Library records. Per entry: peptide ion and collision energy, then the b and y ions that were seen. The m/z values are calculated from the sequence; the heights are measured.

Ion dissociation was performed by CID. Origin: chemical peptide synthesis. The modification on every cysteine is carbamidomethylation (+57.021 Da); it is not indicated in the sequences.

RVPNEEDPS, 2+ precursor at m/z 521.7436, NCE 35
203.103 63 y2
256.177 12 b2
318.130 16 y3
363.182 1 b6++
420.696 7 b7++
447.172 2 y4
467.272 6 b4
469.222 20 b8++
576.215 4 y5
596.315 6 b5
725.358 22 b6
787.310 20 y7
840.385 100 b7
886.379 4 y8

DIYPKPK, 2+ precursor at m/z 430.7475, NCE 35
229.118 33 b2
244.166 5 y2
316.692 28 y5++
372.261 3 y3
373.234 6 y6++
392.182 14 b3
469.313 82 y4
632.377 100 y5

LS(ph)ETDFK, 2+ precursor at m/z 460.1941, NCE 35
147.113 2 y1
281.090 3 b2
294.181 100 y2
403.652 3 y6++
409.208 3 y3
410.132 1 b3
510.256 6 y4
511.180 3 b4
626.207 57 b5
639.298 9 y5
806.297 5 y6

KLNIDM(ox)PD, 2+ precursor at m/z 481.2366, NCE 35
231.098 66 y2
242.186 3 b2
356.229 8 b3
366.191 3 b6++
378.133 9 y3
414.718 8 b7++
469.313 29 b4
493.160 15 y4
584.340 11 b5
606.244 9 y5
720.287 7 y6
731.376 100 b6
833.371 1 y7

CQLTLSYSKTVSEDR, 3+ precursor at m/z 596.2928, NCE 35
175.119 3 y1
289.096 16 b2
290.146 13 y2
353.672 2 y6++
402.181 11 b3
417.719 3 y7++
419.188 3 y3
461.235 4 y8++
503.228 5 b4
506.221 28 y4
541.271 3 b9++
542.767 9 y9++
586.283 24 y10++
591.795 2 b10++
605.289 10 y5
616.312 2 b5
641.329 2 b11++
642.825 21 y11++
684.845 3 b12++
693.349 54 y12++
703.344 2 b6
706.337 20 y6
749.366 2 b13++
749.891 100 y13++
806.880 4 b14++
813.920 4 y14++
834.432 2 y7
921.464 2 y8
953.440 1 b8

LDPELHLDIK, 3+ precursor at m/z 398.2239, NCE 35
229.118 26 b2
260.197 17 y2
353.182 8 b6++
369.729 3 y6++
467.237 8 b8++
482.777 100 y8++
540.290 13 y9++
705.357 11 b6
738.451 1 y6

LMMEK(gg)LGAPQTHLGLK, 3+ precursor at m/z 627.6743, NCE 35
245.132 9 b2
317.218 3 y3
374.180 1 b5++
376.172 1 b3
430.302 3 y4
447.264 40 y8++
482.782 5 y9++
494.751 3 b8++
505.215 2 b4
511.293 13 y10++
567.835 14 y11++
607.307 2 b10++
668.409 5 y6
688.904 11 y12++
726.360 2 b12++
747.353 5 b5
753.425 25 y13++
796.468 2 y7
811.413 3 b14++
818.946 100 y14++
860.437 5 b6
867.955 4 b15++
884.466 26 y15++
893.520 13 y8
917.458 2 b7
988.495 8 b8
1021.579 3 y10

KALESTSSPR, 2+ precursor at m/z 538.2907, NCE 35
200.139 2 b2
272.172 1 y2
313.223 1 b3
359.204 3 y3
382.183 1 y7++
438.725 2 y8++
442.266 6 b4
446.236 7 y4
474.243 3 y9++
529.298 100 b5
547.283 10 y5
630.346 2 b6
634.315 19 y6
717.378 2 b7
763.358 10 y7
804.410 1 b8
876.442 17 y8
947.479 20 y9

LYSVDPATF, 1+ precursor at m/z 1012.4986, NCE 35
364.187 2 b3
435.224 82 y4
550.251 31 y5
578.282 18 b5
649.319 6 y6
675.335 3 b6
736.351 16 y7
746.372 36 b7
847.420 100 b8
899.415 2 y8

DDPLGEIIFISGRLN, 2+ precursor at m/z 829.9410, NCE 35
403.730 2 y7++
459.267 43 y4
460.272 21 y8++
498.219 2 b5
546.299 37 y5
581.335 2 y10++
609.846 4 y11++
627.262 18 b6
659.383 34 y6
666.388 2 y12++
707.372 50 b13++
714.914 40 y13++
740.346 33 b7
763.914 100 b14++
772.428 8 y14++
806.452 58 y7
853.430 36 b8
919.536 33 y8
1000.499 26 b9
1032.620 18 y9
1113.583 27 b10
1161.663 2 y10
1200.615 48 b11
1218.684 7 y11
1257.636 2 b12
1331.768 2 y12
1413.737 10 b13

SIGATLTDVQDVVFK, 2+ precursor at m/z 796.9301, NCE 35
258.145 2 b3
294.181 10 y2
329.182 5 b4
393.250 17 y3
430.230 4 b5
492.318 6 y4
525.777 15 y9++
543.314 6 b6
582.319 1 y10++
607.345 13 y5
632.843 3 y11++
644.361 5 b7
668.361 2 y12++
696.872 14 y13++
735.404 23 y6
753.414 2 y14++
759.388 8 b8
834.472 16 y7
858.457 5 b9
949.499 48 y8
986.515 5 b10
1050.547 100 y9
1101.542 6 b11
1163.631 34 y10
1200.611 10 b12
1264.678 34 y11
1299.679 9 b13
1335.715 2 y12
1392.737 11 y13
1446.747 4 b14

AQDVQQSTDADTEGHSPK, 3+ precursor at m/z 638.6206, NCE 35
200.103 3 b2
315.130 3 b3
414.198 2 b4
542.257 1 b5
622.773 4 y12++
686.802 5 y13++
750.832 13 y14++
755.368 2 y7
757.348 1 b7
800.366 12 y15++
858.395 100 b8

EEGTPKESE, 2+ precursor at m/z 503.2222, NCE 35
235.092 3 y2
259.092 1 b2
345.669 1 y6++
364.135 1 y3
374.180 1 y7++
386.180 2 b7++
417.162 3 b4
438.701 1 y8++
492.230 8 y4
589.283 100 y5
690.330 3 y6
747.352 7 y7